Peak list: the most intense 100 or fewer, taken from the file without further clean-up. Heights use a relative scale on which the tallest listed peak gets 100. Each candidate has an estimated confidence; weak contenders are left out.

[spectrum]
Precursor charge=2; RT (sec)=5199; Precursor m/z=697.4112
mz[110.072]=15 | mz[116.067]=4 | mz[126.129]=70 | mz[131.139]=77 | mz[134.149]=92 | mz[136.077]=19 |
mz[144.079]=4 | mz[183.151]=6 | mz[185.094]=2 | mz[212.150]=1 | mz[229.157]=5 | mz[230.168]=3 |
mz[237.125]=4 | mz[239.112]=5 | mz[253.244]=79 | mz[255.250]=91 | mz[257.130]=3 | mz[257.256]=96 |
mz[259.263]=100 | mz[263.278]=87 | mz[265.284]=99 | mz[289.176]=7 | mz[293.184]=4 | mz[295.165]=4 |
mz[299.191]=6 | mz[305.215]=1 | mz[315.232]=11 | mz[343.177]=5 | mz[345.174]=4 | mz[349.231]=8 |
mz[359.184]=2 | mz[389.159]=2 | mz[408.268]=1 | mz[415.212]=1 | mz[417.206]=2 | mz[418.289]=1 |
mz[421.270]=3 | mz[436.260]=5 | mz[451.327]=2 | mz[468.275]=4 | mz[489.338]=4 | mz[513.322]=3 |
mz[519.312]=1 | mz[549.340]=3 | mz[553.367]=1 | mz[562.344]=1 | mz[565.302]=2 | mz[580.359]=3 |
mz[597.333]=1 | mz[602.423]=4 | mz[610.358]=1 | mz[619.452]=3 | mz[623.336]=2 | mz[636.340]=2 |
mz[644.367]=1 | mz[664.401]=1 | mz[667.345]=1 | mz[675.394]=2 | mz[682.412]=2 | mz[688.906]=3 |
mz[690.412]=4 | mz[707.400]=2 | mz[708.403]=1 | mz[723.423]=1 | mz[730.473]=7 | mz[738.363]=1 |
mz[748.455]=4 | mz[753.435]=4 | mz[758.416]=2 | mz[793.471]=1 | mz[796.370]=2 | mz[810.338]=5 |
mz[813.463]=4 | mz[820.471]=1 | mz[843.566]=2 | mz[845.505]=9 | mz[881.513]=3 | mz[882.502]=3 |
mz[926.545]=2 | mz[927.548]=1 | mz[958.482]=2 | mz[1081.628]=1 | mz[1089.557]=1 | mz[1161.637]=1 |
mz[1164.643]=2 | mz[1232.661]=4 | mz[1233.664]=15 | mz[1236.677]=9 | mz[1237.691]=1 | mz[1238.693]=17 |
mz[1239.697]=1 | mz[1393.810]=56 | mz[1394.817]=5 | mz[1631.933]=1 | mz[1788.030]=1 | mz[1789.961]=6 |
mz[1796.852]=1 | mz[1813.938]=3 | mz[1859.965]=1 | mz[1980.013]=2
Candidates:
1. (tmtpro)-YITAQPLAGR, 90%
Molecular formula: C57[13C]7H105N15[15N]2O17 | Error: +2.0 ppm | Matched intensity: 30% | Cleavages seen: 5 of 9 | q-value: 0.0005 | Neutral mass: 1392.808 Da | Residues whose order the peaks leave open: P6-R10
Assigned peaks: 513.322 y5, 813.463 y8, 926.545 y9, 468.275 b1, 682.412 b3, 753.435 b4, 881.513 b5, 664.401 b3-H2O, 553.367 a2, 688.906 p-NH3 2+, 1393.810 p, 136.077 immonium Y, 305.215 tag ion, 126.129 reporter, 131.139 reporter, 134.149 reporter, 927.548 y9 isotope, 1394.817 p isotope

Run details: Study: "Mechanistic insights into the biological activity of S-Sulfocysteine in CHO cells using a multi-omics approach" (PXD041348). Derived from Cricetulus griseus. Conditions of this sample: run type: fraction series; strain: CHO-K1 GS; material: cells; extract: tryptic peptides, high pH reversed-phase fraction; fraction: fraction 3. Proteins were subjected to digestion with trypsin. Measured on timsTOF Pro.